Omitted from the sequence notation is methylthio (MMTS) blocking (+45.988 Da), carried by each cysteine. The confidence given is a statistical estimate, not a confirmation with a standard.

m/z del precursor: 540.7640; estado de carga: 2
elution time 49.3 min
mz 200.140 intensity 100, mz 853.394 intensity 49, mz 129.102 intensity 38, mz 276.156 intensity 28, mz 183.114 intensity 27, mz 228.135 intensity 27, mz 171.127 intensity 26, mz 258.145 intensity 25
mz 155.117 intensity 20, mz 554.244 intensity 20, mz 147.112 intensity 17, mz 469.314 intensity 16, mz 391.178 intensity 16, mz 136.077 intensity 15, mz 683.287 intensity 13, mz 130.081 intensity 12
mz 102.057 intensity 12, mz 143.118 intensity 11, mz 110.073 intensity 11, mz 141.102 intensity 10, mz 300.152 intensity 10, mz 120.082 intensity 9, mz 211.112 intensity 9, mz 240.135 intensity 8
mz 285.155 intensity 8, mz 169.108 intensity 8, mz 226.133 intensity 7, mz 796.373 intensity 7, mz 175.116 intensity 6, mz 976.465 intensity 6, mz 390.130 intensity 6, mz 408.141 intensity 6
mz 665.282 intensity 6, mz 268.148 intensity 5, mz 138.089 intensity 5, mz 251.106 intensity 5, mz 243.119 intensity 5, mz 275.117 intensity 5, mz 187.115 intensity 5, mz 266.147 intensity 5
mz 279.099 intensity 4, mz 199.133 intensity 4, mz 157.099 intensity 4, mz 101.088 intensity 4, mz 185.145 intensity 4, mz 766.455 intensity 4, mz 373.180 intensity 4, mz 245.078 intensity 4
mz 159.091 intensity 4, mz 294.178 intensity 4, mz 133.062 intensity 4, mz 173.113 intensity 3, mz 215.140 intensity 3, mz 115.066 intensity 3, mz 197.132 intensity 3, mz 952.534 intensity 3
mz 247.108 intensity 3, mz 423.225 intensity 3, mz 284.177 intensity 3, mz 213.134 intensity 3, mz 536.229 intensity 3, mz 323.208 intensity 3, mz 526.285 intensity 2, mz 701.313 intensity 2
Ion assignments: y(1) at 147.112; y(2) at 276.156; y(3) at 391.178; y(4) at 554.244; y(5) at 683.287; y(6) at 796.373; y(7) at 853.394; b(2) at 228.135; b(3) at 285.155; y(1)-18 at 129.102; y(2)-18 at 258.145; y(4)-18 at 536.229; y(5)-18 at 665.282; a(2) at 200.140; internal DE at 245.078; internal YD at 279.099; internal EYD-18 at 390.130; internal EYD at 408.141; immonium Y at 136.077
Top hit: NLGLEYDEK, 0.99
Modified residues: none; Molecular formula: C47H73N11O18; Precursor mass error: -0.1 ppm; Share of listed intensity explained: 56%; Cleavages seen: 7 of 8; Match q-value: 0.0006; Species: Solanum tuberosum; Residues the ladder does not order: N1-L2

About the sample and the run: Derived from Solanum tuberosum. The study compares tuber proteomes of potato cultivars and diploid Solanum hybrid clones that are highly resistant or susceptible to the soft-rot bacterium Dickeya solani. Tubers were wounded and inoculated with bacteria, mock-inoculated with water, or left intact, and sampled 8 hours later for label-free proteomics. Experimental condition: material: tuber tissue. The proteins underwent trypsin digestion. Data acquired on Q Exactive.